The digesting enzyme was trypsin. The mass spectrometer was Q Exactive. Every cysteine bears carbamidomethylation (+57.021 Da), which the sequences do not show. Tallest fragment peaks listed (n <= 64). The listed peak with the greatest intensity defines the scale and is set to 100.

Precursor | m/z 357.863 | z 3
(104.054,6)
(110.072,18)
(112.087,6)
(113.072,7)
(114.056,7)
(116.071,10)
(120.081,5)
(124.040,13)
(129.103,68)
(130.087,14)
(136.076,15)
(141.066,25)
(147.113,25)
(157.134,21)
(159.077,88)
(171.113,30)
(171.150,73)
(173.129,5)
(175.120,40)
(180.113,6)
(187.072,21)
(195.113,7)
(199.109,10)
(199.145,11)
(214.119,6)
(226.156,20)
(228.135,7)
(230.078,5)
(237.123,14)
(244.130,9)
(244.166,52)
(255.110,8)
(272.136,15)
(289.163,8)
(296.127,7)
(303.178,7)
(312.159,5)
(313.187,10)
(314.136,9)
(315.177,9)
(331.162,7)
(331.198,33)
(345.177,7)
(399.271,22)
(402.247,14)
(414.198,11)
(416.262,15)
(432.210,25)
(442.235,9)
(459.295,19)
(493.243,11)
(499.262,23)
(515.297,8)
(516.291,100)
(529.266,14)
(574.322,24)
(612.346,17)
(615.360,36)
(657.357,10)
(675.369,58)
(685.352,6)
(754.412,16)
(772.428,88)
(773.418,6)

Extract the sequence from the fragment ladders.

The precursor ion (m/z 357.863, charge 3+) has a neutral mass of 1070.567 Da.

y-ion ladder, read starting at the C-terminus, from H2O plus a proton (19.018):
y1 147.113: +128.095 = K
y2 244.166: +97.053 = P
y3 331.198: +87.032 = S
y4 459.295: +128.097 = K
y5 574.322: +115.027 = D
y6 675.369: +101.047 = T
y7 772.428: +97.059 = P
What is left from the last y ion to MH+: 299.15 = perhaps L/I + W (order unknown)

Partial sequence: [gap 299.15]PTDKSPK.

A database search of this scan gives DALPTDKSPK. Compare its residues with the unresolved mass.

299.15 = DAL (calculated 299.148)
Total: 1070.561 Da calculated, 1070.567 Da from the precursor.

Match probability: 99%
Matched peaks: y1-H2O at 129.10; y1-NH3 at 130.09; y1 at 147.11; a2 at 159.08; b2 at 187.07; y2-H2O at 226.16; y2 at 244.17; int(PTD-H2O) at 296.13; y3-H2O at 313.19; int(PTD) at 314.14; int(DKS) at 331.16; y3 at 331.20; int(TDK) at 345.18; int(TDKS) at 432.21; y4 at 459.30; int(PTDKS) at 529.27; y5 at 574.32; y6-H2O at 657.36; y6 at 675.37; y7-H2O at 754.41; y7 at 772.43